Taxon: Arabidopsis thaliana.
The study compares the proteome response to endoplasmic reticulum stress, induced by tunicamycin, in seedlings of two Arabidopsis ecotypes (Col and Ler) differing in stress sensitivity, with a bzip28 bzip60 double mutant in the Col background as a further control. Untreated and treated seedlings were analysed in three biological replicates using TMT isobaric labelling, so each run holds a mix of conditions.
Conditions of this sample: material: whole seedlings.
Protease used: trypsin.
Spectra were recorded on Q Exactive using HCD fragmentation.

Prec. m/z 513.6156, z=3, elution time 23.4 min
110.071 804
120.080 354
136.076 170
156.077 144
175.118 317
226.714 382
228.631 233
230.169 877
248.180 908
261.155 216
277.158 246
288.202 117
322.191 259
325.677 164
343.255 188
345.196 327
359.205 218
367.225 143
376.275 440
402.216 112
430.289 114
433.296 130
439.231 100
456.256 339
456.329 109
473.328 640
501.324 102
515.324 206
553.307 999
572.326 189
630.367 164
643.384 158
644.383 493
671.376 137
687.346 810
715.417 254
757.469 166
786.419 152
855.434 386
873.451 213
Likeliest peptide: (tmt)-N(deam)GLGDVSLPPPSR (prob. 99%)
Theoretical neutral mass: 1537.8303 Da
Explained intensity: 44%
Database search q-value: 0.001
Peaks accounted for: 553.307 y5, 230.169 tag ion, 687.346 b5, 855.434 b7-H2O, 456.256 y4, 345.196 b1, 175.118 y1, 277.158 y5^2, 228.631 y4^2, 359.205 y3, 873.451 b7, 572.326 b4, 786.419 b6, 402.216 b2, 439.231 y4-NH3